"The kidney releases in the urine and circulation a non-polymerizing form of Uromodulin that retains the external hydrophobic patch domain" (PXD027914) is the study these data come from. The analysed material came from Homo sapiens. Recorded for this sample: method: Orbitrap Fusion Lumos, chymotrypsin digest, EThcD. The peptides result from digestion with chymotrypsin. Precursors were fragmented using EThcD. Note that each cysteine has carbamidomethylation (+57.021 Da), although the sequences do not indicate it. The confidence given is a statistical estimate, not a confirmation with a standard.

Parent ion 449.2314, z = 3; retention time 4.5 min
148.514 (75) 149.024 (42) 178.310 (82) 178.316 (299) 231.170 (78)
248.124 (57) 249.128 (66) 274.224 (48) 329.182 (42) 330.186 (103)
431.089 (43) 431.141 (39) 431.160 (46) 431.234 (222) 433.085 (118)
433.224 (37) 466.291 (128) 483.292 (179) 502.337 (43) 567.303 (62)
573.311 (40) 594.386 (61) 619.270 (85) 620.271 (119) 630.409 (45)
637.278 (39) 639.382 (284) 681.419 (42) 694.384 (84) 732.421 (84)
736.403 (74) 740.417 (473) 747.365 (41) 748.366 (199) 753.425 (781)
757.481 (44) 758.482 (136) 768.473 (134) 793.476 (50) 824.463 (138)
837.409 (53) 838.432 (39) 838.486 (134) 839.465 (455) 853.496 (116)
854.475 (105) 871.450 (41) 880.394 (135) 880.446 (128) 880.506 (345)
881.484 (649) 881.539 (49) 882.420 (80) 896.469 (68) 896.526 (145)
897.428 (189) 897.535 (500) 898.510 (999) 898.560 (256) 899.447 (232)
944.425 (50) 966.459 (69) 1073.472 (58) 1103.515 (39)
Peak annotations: z8 (944.425); z9 +E (1073.472); c2 +KK (274.224); c4 +EV (502.337); c6 +SM[Oxidation] (736.403); c8 +DD (966.459); c9 +H (1103.515)
Matches:
#1 KKEVSM[Oxidation]DDHKL (confidence 90%)
Error: +1.2 ppm
Bonds covered: 6 of 10
Taxon: Homo sapiens
Stretches of unproven order: S5-M6, K10-L11